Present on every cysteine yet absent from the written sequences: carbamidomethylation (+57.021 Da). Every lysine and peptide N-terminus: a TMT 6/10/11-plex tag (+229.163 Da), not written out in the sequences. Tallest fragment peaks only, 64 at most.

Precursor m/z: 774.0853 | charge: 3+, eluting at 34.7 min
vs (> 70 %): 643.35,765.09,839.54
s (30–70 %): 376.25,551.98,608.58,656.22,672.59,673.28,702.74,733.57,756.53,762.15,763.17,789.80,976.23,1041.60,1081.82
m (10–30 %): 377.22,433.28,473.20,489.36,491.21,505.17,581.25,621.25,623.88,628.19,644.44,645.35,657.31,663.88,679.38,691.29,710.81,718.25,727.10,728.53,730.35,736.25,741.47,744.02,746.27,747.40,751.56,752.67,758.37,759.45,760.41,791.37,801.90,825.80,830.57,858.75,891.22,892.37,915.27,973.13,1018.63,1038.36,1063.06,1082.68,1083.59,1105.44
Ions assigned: nothing assigned
Peptide matches: unassigned

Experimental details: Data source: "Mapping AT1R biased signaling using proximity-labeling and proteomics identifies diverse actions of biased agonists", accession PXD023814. Taxonomy: Homo sapiens. Sample conditions: material: cells (streptavidin-enriched proximity-labeled proteins); genotype: doxycycline-inducible AT1R-APEX overexpression; extract: biotin-streptavidin enrichment; method: TMT multiplexed labeling, Orbitrap. Proteolysis: trypsin. Method used for fragmentation: CID. Fragment tolerance: 0.5 m/z.